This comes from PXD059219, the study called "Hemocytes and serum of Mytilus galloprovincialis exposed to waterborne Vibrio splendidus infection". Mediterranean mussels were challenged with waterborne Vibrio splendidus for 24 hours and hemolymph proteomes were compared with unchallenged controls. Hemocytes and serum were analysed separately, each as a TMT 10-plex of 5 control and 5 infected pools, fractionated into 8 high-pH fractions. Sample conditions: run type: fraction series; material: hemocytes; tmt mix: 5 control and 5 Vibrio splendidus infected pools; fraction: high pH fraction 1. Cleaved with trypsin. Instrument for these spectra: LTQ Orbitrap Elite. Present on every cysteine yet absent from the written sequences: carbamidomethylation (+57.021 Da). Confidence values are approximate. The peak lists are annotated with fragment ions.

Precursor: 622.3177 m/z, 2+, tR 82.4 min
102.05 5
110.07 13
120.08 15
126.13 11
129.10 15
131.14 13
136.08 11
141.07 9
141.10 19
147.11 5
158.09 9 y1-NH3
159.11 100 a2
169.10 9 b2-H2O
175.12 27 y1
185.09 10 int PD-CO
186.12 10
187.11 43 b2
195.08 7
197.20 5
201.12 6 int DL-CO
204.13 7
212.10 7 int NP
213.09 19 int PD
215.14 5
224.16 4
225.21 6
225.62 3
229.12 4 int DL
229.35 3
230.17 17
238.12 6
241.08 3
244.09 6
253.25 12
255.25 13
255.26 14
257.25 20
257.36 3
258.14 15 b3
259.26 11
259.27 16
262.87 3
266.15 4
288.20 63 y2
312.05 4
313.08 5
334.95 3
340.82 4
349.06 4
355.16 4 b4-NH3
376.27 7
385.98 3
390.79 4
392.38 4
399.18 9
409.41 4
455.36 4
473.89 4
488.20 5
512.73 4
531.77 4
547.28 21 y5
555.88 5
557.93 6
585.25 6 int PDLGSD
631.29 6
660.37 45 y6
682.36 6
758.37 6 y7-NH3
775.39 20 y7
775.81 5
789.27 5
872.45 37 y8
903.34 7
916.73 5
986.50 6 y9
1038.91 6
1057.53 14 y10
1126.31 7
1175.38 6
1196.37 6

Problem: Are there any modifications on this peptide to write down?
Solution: Modifications to report: none.

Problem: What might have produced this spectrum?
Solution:
- SVANPDLGSDLR (confidence 99%)

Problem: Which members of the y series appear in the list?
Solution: y1, y2, y5, y6, y7, y8, y9 and y10.

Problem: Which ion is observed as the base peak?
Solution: m/z 159.11 corresponds to a2, i.e. the first 2 residues (SV), charge 1+, minus CO.

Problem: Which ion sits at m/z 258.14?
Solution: The peak at m/z 258.14 is the ion b3, which here means the first 3 residues (SVA), charge 1+.